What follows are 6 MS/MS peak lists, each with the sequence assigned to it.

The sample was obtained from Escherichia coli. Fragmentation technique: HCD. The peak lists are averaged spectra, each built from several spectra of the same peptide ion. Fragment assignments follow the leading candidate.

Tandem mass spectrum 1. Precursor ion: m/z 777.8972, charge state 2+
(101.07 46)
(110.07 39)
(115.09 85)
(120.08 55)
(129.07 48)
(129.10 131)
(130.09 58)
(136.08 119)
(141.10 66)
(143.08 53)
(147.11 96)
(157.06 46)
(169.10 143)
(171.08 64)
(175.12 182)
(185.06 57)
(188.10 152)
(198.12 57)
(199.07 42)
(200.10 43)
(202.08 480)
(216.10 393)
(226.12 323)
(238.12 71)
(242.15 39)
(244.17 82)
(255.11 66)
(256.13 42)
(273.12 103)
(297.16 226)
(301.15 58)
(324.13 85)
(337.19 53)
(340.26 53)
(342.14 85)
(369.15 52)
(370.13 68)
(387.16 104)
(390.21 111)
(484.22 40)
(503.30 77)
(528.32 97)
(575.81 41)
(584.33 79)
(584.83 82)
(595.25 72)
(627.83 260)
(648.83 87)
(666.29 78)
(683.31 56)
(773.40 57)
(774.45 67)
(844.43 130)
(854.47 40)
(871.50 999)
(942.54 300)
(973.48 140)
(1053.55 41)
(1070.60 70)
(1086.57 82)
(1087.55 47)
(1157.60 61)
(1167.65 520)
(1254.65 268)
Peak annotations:
  175.12 y1
  390.21 y4
  503.30 y5
  774.45 y8
  871.50 y9
  942.54 y10
  1070.60 y11
  1167.65 y12
  584.33 y12(2+)
  216.10 b2
  273.12 b3
  854.47 y9-NH3
  575.81 y12-NH3(2+)
  199.07 b2-NH3
  255.11 b3-H2O
  370.13 b4-H2O
  595.25 b6-H2O
  666.29 b7-H2O
  188.10 a2
  129.07 int GA
  141.10 int AP-CO
  169.10 int AP
  198.12 int PQ-CO
  200.10 int QA
  226.12 int PQ
  238.12 int PGT-H2O
  242.15 int IGA
  256.13 int PGT
  297.16 int PQA
  101.07 immonium Q
  584.83 y12(2+) 13C
Best candidate: NTGN[Deamidated]PQAPGTLIGASR
Assignment confidence: fairly confident
Other possibilities: NTGNPQ[Deamidated]APGTLIGASR (doubtful)
Too few site-determining ions to place the modification firmly.
Chemical formula: C64H107N21O24 | Cleavages seen: 10 of 15 | Protein: Bifunctional aspartokinase/homoserine dehydrogenase 1 (thrA, P00561) | Residues whose order the peaks leave open: N1-T2, G9-L11, G13-S15

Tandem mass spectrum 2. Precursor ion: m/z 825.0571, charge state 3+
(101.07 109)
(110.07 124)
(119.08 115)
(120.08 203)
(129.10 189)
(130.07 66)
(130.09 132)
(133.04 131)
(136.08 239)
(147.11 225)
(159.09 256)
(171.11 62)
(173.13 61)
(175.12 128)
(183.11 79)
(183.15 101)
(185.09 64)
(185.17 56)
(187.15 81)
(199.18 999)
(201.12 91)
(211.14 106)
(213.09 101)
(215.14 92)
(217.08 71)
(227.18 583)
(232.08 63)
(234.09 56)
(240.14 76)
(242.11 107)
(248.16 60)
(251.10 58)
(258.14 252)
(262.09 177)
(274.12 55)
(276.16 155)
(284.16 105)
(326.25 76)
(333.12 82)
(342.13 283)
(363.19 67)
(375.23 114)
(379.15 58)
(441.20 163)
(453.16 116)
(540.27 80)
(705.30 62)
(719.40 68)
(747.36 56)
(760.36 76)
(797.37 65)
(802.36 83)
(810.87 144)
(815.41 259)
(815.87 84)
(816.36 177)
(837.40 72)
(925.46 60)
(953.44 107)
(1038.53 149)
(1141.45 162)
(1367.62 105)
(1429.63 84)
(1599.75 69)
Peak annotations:
  147.11 y1
  276.16 y2
  375.23 y3
  815.41 y7
  227.18 b2
  953.44 b9
  1367.62 b12
  129.10 y1-H2O
  130.09 y1-NH3
  258.14 y2-H2O
  130.07 y2-NH3(2+)
  925.46 y8-H2O
  199.18 a2
  171.11 int GI
  185.09 int PD-CO
  187.15 int IT-CO
  213.09 int PD
  215.14 int IT
  232.08 int C[Carbamidomethyl]A
  234.09 int TC[Carbamidomethyl]-CO
  251.10 int E[Cation:Na]V
  262.09 int TC[Carbamidomethyl]
  333.12 int TC[Carbamidomethyl]A
  342.13 int PDE
  441.20 int PDEV
  540.27 int PDEVV
  101.07 immonium Q
  133.04 immonium C(cam)
  136.08 immonium Y
  159.09 immonium W
Best candidate: LITC[Carbamidomethyl]ASEVGIWDYQPDEVVEK with a sodium ion in place of a proton (+21.982 Da) (unlocalised)
Assignment confidence: fairly confident
Other possibilities: none found
Protein: Glutamate synthase [NADPH] large chain (gltB, P09831)

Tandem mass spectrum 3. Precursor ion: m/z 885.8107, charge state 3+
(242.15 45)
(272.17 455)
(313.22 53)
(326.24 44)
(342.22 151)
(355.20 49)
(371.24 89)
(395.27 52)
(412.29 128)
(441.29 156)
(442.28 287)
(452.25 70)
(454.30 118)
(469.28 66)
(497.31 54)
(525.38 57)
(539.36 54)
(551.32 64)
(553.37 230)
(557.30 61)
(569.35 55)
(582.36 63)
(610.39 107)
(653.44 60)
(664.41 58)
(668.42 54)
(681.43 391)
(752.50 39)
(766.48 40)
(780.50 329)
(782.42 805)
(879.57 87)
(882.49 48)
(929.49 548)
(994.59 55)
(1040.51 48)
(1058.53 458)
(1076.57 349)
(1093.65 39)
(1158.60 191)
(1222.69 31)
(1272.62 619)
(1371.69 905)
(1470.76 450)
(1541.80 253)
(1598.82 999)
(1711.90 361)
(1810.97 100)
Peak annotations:
  272.17 y2
  371.24 y3
  442.28 y4
  557.30 y5
  782.42 y7
  929.49 y8
  1058.53 y9
  1272.62 y11
  1371.69 y12
  1470.76 y13
  1541.80 y14
  1598.82 y15
  1711.90 y16
  1810.97 y17
  1040.51 y9-H2O
  242.15 int IGA
Best candidate: M[Oxidation]ATGKIVQVIGAVVDVEFPQDAVPR
Assignment confidence: confident
Other possibilities: none found
Chemical formula: C118H195N31O36S | Cleavages seen: 14 of 24 | Protein: ATP synthase subunit beta (atpD, P0ABB4) | Residues whose order the peaks leave open: M1-Q8, D15-V16, P19-Q20, P24-R25

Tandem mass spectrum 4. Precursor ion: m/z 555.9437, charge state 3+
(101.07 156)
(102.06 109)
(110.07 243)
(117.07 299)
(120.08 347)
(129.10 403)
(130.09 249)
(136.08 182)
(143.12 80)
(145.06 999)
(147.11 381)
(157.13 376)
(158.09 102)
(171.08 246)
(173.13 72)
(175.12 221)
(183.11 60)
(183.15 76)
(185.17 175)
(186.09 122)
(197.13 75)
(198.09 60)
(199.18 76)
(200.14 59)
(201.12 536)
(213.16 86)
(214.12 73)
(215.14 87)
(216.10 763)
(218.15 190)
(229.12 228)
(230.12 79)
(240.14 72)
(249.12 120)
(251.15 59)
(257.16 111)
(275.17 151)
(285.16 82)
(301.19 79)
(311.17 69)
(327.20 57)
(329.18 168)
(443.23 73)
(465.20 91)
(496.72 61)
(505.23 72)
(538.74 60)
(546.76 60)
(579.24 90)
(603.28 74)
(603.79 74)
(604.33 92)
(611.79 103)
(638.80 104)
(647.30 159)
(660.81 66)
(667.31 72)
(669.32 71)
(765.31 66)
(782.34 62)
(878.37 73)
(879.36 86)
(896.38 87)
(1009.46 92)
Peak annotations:
  147.11 y1
  218.15 y2
  782.34 y7
  896.38 y8
  1009.46 y9
  505.23 y9(2+)
  669.32 y13(2+)
  145.06 b2
  216.10 b3
  329.18 b4
  129.10 y1-H2O
  130.09 y1-NH3
  200.14 y2-H2O
  201.12 y2-NH3
  443.23 y4-NH3
  765.31 y7-NH3
  878.37 y8-H2O
  879.36 y8-NH3
  496.72 y9-NH3(2+)
  660.81 y13-NH3(2+)
  198.09 b3-H2O
  311.17 b4-H2O
  117.07 a2
  301.19 a4
  158.09 int AN-CO
  185.17 int VL-CO
  186.09 int AN
  213.16 int VL
  230.12 int AGT
  327.20 int VLN
  101.07 immonium Q
Best candidate: SGALAGTVLNDANNQAK, carrying a sodium ion in place of a proton (+21.982 Da) at an undetermined site
Assignment confidence: confident
Other possibilities: none found
Protein: D-galactose/methyl-galactoside binding periplasmic protein MglB (mglB, P0AEE5)

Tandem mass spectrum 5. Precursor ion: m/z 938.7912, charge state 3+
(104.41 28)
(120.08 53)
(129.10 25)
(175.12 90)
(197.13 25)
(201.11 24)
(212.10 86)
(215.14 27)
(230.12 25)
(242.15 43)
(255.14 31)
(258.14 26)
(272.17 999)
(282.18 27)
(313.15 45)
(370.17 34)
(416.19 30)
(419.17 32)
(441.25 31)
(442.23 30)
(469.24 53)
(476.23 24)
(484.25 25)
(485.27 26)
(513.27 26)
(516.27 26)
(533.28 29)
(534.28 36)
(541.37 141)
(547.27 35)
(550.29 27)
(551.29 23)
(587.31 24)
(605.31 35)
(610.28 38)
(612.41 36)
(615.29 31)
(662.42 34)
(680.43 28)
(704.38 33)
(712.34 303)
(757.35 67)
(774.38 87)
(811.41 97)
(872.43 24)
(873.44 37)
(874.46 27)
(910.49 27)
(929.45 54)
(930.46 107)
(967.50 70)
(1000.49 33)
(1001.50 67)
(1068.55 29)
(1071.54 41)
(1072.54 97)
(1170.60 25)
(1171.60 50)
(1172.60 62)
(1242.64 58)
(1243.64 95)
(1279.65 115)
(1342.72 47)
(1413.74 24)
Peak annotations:
  175.12 y1
  272.17 y2
  484.25 y4
  615.29 y5
  712.34 y6
  811.41 y7
  910.49 y8
  967.50 y9
  1068.55 y10
  1279.65 y12
  242.15 b3
  442.23 b5
  513.27 b6
  774.38 b8
  255.14 y2-NH3
  370.17 y3-NH3
  610.28 b7-NH3
  757.35 b8-NH3
  1000.49 b10-H2O
  485.27 a6
  197.13 int VP
  212.10 int PN
  215.14 int TI
  258.14 int TGV
  313.15 int PNT
  419.17 int PFC[Propionamide]
  469.24 int PNTGV
  120.08 immonium F
Best candidate: AGIEAANFPFC[Propionamide]TIEPNTGVVPMPDPR
Assignment confidence: confident
Other possibilities: none found
Chemical formula: C125H192N32O38S2 | Cleavages seen: 14 of 25 | Protein: Ribosome-binding ATPase YchF (ychF, P0ABU2) | Residues whose order the peaks leave open: A1-I3, E4-A5, N7-F8, P9-E14, P15-N16, P23-D24

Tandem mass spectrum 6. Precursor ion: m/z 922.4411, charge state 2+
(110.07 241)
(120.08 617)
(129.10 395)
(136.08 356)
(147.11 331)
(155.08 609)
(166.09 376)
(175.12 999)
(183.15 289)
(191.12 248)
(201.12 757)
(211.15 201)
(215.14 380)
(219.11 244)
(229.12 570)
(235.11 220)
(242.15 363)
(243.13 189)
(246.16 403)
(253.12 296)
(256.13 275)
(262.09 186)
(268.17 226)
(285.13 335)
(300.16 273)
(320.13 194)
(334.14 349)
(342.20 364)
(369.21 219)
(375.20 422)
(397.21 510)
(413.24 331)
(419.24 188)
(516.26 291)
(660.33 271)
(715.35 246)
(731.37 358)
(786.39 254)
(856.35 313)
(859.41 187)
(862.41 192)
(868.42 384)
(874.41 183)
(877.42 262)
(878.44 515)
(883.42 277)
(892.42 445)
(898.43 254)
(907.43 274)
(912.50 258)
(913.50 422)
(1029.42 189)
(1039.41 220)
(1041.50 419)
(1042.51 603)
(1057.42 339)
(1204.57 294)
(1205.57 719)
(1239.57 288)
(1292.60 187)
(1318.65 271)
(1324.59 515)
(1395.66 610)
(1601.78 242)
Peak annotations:
  175.12 y1
  246.16 y2
  375.20 y3
  660.33 y6
  731.37 y7
  1042.51 y9
  1205.57 y10
  1318.65 y11
  1601.78 y14
  243.13 b2
  397.21 b4
  862.41 y8-NH3
  715.35 y12-H2O(2+)
  215.14 a2
  369.21 a4
  242.15 int AGI
  300.16 int GEL
  120.08 immonium F
  136.08 immonium Y
Best candidate: LEPGELYYF[Deamidated]AGIDEAR
Assignment confidence: confident
Other possibilities: none found
Chemical formula: C85H122N18O28 | Cleavages seen: 10 of 15 | Protein: 3-hydroxyacyl-[acyl-carrier-protein] dehydratase FabZ (fabZ, P0A6Q6) | Residues whose order the peaks leave open: L1-E2, P3-G4, Y8-F9, G11-D13